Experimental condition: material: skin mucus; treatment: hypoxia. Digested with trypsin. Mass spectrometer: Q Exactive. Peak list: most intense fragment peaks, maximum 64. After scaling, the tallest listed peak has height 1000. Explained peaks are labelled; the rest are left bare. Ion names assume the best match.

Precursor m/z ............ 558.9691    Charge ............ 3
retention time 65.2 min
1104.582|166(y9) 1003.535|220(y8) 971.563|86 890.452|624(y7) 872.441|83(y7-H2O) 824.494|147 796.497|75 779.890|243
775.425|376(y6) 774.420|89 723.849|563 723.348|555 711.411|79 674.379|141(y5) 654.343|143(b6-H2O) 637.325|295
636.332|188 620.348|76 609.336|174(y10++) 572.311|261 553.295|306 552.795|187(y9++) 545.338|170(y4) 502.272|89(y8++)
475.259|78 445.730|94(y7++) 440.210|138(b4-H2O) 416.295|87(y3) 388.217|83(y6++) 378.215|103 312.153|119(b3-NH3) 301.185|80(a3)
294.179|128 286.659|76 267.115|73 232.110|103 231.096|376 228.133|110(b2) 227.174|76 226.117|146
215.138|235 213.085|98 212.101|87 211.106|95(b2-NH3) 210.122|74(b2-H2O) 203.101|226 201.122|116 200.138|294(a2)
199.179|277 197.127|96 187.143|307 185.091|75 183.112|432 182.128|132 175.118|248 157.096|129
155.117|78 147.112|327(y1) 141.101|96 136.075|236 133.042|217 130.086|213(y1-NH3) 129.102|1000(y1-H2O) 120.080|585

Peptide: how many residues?
The peptide is 14 residues long.

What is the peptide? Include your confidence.
* QVTELTIDTEERLK [99%]

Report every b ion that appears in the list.
b2.

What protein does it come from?
Eukaryotic translation initiation factor 4 gamma, 1a (EIF4G1, A0A671UT41), residues 910 to 923.

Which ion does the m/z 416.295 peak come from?
Assignment for m/z 416.295: y3, i.e. the last 3 residues (RLK), charge 1+.

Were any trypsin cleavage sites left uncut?
The sequence shows 1: after R12.